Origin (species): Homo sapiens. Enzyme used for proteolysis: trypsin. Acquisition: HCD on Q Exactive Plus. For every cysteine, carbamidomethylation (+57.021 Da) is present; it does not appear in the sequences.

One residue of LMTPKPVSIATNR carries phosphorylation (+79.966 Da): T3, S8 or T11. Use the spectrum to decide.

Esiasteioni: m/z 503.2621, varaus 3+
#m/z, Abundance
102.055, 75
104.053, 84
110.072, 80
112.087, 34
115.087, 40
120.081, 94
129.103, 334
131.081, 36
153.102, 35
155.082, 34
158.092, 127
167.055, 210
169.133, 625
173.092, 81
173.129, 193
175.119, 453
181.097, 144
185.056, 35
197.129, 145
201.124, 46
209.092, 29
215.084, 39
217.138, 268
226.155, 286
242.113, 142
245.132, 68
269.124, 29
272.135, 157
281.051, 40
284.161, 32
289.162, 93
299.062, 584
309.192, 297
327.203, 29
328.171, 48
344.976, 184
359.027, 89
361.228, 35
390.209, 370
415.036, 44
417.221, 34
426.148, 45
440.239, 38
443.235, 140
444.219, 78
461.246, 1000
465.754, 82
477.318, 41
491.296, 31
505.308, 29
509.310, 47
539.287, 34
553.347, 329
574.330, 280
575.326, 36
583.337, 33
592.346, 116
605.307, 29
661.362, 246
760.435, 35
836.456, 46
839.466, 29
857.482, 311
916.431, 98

Ion evidence (b3 at 426.148, y6 at 661.362 and y8 at 857.482) fits T3, not S8. Evidence: y3 at 390.209, y4 at 461.246 and y8 at 857.482. Fits T3. Does not fit T11. T3 is the modified position, so the peptide reads LMT(ph)PKPVSIATNR.

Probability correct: 99%
Matched peaks: 104.053 immonium M, 112.087 immonium R-NH3, 155.082 AT-H2O internal, 158.092 y1-NH3, 169.133 PV-CO internal, 173.092 AT internal, 173.129 SI-CO internal, 175.119 y1, 197.129 PV internal, 201.124 SI internal, 217.138 a2, 226.155 PK internal, 245.132 b2, 272.135 y2-NH3, 284.161 PVS internal, 289.162 y2, 328.171 b3-H3PO4, 390.209 y3, 426.148 b3, 443.235 y4-H2O, 444.219 y4-NH3, 461.246 y4, 509.310 PKPVS internal, 574.330 y5, 583.337 y11-H3PO4²⁺, 661.362 y6, 760.435 y7, 839.466 y8-H2O, 857.482 y8, 916.431 b8-H2O